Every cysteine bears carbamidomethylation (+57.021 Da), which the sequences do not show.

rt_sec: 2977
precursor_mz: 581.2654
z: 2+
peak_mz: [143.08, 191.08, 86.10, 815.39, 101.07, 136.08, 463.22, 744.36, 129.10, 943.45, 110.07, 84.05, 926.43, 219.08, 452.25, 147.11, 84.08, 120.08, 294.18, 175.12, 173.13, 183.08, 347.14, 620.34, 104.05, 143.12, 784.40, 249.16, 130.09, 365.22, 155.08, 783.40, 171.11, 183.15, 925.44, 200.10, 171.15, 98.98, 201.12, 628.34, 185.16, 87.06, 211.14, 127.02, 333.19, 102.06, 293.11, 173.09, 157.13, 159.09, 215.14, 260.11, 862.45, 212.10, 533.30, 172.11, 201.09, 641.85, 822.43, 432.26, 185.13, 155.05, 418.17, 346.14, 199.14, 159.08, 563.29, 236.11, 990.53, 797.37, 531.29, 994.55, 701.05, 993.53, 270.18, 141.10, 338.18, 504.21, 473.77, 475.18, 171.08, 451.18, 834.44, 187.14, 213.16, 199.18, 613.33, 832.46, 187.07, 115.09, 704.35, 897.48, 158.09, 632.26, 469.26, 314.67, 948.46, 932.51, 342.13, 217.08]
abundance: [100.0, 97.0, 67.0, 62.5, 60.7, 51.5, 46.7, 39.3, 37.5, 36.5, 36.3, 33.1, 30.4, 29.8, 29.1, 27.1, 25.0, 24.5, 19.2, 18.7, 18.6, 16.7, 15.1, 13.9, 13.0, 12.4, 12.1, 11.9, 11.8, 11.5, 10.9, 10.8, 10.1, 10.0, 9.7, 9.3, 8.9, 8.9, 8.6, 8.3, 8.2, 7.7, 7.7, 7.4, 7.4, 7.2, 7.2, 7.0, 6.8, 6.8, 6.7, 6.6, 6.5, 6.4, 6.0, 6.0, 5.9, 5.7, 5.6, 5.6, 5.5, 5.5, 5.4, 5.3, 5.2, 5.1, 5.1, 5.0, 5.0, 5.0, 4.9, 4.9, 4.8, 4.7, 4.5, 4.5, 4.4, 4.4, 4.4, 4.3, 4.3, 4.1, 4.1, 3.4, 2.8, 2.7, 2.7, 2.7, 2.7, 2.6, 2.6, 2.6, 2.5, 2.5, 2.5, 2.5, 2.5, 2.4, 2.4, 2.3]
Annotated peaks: 147.11 [y1] | 294.18 [y2] | 365.22 [y3] | 452.25 [y4] | 744.36 [y6] | 815.39 [y7] | 943.45 [y8] | 219.08 [b2] | 347.14 [b3] | 418.17 [b4] | 129.10 [y1-H2O] | 130.09 [y1-NH3] | 563.29 [y5-H2O] | 925.44 [y8-H2O] | 926.43 [y8-NH3] | 463.22 [y8-H2O 2+] | 191.08 [a2] | 159.08 [SA internal] | 172.11 [QA-CO internal] | 200.10 [QA internal] | 217.08 [ES internal] | 260.11 [MQ internal] | 293.11 [YE internal] | 451.18 [AYES internal] | 84.05 [immonium E-H2O] | 84.08 [immonium K-NH3] | 101.07 [immonium Q] | 102.06 [immonium E] | 104.05 [immonium M] | 120.08 [immonium F] | 136.08 [immonium Y]
ID: SMQAYESAFK
Confidence: 0.99
Competing matches: -
Modified residues: none
Formula: C51H76N12O17S
Precursor error: -0.8 ppm
Bonds covered: 7 of 9
Source protein: Protein HflC (hflC, A0ABX6EMV3)
Protein positions: 259-268
Observed mass: 1160.516 Da
Stretches of unproven order: S1-M2, Y5-E6

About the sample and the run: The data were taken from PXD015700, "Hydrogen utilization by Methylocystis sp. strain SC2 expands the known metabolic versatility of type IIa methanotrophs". Sample organism: Methylocystis hydrogenophila. Experimental condition: strain: SC2; material: cells. The protein sample was treated with trypsin for digestion. The data come from Q Exactive.